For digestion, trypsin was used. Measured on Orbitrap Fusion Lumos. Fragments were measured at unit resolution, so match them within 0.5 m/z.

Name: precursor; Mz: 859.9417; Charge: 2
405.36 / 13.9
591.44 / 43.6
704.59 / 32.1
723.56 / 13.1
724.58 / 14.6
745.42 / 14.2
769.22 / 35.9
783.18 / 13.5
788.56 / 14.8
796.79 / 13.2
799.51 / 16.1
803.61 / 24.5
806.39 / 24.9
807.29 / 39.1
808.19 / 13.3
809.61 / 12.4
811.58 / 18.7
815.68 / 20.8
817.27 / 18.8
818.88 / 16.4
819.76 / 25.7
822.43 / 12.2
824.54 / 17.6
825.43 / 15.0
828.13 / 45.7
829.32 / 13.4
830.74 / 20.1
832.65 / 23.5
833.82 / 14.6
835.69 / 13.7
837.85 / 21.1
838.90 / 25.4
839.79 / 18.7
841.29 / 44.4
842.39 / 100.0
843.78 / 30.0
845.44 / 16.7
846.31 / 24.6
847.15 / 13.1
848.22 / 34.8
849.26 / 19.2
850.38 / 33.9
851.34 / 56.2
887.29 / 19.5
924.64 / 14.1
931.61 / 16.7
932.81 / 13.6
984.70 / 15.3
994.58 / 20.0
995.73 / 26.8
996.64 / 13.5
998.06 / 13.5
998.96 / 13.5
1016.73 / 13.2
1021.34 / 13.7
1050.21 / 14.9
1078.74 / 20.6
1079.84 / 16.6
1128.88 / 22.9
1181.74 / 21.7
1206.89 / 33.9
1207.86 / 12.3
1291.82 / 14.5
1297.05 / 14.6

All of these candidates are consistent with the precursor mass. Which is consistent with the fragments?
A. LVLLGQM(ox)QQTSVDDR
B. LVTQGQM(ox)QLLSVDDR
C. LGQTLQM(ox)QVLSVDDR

Answer: C (LGQTLQM(ox)QVLSVDDR).

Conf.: 0.99
Fragment ions: [(405.36, "y3"), (591.44, "y5"), (704.59, "y6"), (788.56, "b7"), (803.61, "y7"), (851.34, "parent-H2O²⁺"), (931.61, "y8"), (1078.74, "y9"), (1079.84, "y9+i"), (1128.88, "b10"), (1206.89, "y10"), (1207.86, "y10+i")]